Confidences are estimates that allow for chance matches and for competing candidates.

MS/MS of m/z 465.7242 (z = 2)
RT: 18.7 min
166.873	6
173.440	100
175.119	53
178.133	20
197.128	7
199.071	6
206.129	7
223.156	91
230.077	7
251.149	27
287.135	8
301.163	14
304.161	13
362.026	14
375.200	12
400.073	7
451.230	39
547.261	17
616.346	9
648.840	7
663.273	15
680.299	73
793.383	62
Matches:
1. HINDFER - almost certain
Calculated monoisotopic mass: 929.4355 Da | Share of listed intensity explained: 63% | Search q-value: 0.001 | Protein match: Uncharacterized protein (CD630_31480, Q184Y4) | Organism: Clostridioides difficile
Assigned peaks: {"y1": 175.119, "y2": 304.161, "y3": 451.230, "y5": 680.299, "y6": 793.383, "b2": 251.149, "y2-17": 287.135, "y5-17": 663.273, "a2": 223.156, "internal ND": 230.077}

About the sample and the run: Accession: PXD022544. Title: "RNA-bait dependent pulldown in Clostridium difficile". Taxonomy: Clostridioides difficile 630. RNA-binding proteins of Clostridium difficile strain 630 were captured from cell lysate with biotinylated bait RNAs on streptavidin beads and identified by mass spectrometry. Conditions of this sample: strain: 630; material: cell lysate; extract: RNA-bait pull-down eluate (streptavidin beads). Proteins were cut into peptides with trypsin. Spectra were acquired by HCD fragmentation; the instrument was Orbitrap Fusion.